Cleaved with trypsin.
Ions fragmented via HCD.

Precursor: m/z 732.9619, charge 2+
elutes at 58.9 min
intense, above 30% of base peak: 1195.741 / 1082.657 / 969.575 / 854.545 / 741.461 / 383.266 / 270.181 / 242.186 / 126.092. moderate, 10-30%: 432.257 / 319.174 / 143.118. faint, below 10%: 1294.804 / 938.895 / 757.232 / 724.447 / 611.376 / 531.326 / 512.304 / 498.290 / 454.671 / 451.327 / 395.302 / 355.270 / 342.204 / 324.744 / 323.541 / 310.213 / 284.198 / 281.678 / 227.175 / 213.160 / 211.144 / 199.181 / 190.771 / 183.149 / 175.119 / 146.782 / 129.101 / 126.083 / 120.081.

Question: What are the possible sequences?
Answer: (ac)-KVILDLPLVIGSR, 0.90; K(ac)VILDLPLVIGSR, 0.05

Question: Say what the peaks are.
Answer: 143.12 a(1); 175.12 y(1); 183.15 LP-CO internal; 199.18 IL-CO internal; 211.14 LP internal; 213.16 VI internal; 227.18 IL internal; 242.19 a(2); 270.18 b(2); 310.21 PLV internal; 319.17 y(3); 342.20 ILD internal; 355.27 a(3); 383.27 b(3); 432.26 y(4); 531.33 y(5); 611.38 b(5); 741.46 y(7); 854.55 y(8); 969.58 y(9); 1082.66 y(10); 1195.74 y(11); 1294.80 y(12)

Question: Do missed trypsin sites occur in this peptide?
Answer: 1, namely after K1.

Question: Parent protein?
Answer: Thioredoxin-interacting protein (TXNIP, Q9H3M7), residues 287 to 299.

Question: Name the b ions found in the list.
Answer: b2, b3 and b5.